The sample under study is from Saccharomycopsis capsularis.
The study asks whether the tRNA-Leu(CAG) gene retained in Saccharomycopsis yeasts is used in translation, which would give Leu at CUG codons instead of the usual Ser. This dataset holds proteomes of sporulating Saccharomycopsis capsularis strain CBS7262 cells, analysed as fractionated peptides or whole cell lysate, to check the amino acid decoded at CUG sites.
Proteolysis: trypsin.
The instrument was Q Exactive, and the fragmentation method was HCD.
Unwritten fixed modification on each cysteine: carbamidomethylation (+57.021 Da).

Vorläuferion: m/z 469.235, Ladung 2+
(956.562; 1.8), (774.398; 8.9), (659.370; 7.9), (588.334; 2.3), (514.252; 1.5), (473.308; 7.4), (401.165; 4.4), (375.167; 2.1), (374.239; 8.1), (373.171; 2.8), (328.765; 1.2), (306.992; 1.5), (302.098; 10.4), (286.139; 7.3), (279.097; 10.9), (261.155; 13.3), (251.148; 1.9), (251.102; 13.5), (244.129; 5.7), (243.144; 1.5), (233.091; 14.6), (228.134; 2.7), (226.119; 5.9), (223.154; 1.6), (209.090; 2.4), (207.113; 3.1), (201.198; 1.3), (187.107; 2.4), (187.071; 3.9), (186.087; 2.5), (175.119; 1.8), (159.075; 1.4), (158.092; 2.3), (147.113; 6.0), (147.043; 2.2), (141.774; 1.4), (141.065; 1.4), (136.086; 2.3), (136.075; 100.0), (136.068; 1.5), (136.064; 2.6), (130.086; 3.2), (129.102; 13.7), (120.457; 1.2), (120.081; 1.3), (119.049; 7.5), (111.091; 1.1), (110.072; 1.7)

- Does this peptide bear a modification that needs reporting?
  None.

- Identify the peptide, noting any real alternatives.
  1. YDADVLNK (confidence 0.99)

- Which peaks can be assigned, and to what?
  147.113 is y_1 | 261.155 is y_2 | 374.239 is y_3 | 473.308 is y_4 | 588.334 is y_5 | 659.370 is y_6 | 774.398 is y_7 | 279.097 is b_2 | 129.102 is y_1-H2O | 130.086 is y_1-NH3 | 243.144 is y_2-H2O | 244.129 is y_2-NH3 | 251.102 is a_2 | 159.075 is internal DA-CO | 187.071 is internal DA | 228.134 is internal LN | 286.139 is internal ADV | 302.098 is internal DAD | 401.165 is internal DADV | 136.075 is immonium Y

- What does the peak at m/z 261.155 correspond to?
  The ion y_2 accounts for m/z 261.155: the last 2 residues (NK), charge 1+.

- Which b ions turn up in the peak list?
  b2.

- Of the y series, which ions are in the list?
  y1, y2, y3, y4, y5, y6 and y7.

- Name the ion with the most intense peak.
  m/z 136.075 represents immonium Y, namely the immonium ion of tyrosine.